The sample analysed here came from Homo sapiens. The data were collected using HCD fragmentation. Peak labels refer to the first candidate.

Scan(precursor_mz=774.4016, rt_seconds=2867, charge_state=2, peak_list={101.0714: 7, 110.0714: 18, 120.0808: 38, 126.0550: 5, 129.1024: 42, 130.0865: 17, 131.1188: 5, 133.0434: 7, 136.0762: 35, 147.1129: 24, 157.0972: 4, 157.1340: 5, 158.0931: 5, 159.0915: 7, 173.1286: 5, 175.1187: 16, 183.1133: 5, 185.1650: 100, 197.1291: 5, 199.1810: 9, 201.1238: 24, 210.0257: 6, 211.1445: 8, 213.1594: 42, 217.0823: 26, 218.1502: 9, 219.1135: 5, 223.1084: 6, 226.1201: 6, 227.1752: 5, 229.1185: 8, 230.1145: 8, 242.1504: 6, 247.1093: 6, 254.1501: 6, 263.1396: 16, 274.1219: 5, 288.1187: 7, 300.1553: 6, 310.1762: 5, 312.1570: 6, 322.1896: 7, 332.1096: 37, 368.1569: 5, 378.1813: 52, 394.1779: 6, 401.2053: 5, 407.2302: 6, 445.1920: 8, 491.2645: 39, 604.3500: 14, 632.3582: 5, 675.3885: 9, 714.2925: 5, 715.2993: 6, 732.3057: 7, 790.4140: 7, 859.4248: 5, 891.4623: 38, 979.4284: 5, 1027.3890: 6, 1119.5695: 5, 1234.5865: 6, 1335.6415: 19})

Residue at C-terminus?
That is lysine (K).

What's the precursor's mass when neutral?
Neutral mass = 2 × (m/z − 1.00728) = 1546.789 Da.

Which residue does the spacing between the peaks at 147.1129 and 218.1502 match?
The residue mass of alanine (A) is 71.0371, which matches the gap of 71.0373.

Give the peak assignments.
129.1024 = y1-H2O; 130.0865 = y1-NH3; 133.0434 = immonium C(cam); 147.1129 = y1; 185.1650 = a2; 199.1810 = int. II-CO; 201.1238 = y2-NH3; 213.1594 = b2; 217.0823 = int. TD; 218.1502 = y2; 227.1752 = int. II; 229.1185 = int. DL; 274.1219 = int. IC[Carbamidomethyl]; 288.1187 = int. TDA; 300.1553 = int. DAI; 332.1096 = int. TDD; 378.1813 = y3; 401.2053 = int. LTDA; 445.1920 = int. TDDL; 491.2645 = y4; 604.3500 = y5; 675.3885 = y6; 790.4140 = y7; 891.4623 = y8; 1119.5695 = y10; 1335.6415 = y12

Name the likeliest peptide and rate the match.
LVTDDLTDAIIC[Carbamidomethyl]AK, 99%

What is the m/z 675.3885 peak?
You are looking at y6 at m/z 675.3885, which corresponds to the last 6 residues (AIICAK), charge 1+.

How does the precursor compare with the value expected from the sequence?
The theoretical m/z is 774.4029, which gives an error of -1.7 ppm.

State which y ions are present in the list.
y1, y2, y3, y4, y5, y6, y7, y8, y10 and y12.

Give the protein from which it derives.
Lysozyme-like protein 2 (LYZL2, Q7Z4W2), residues 101 to 114.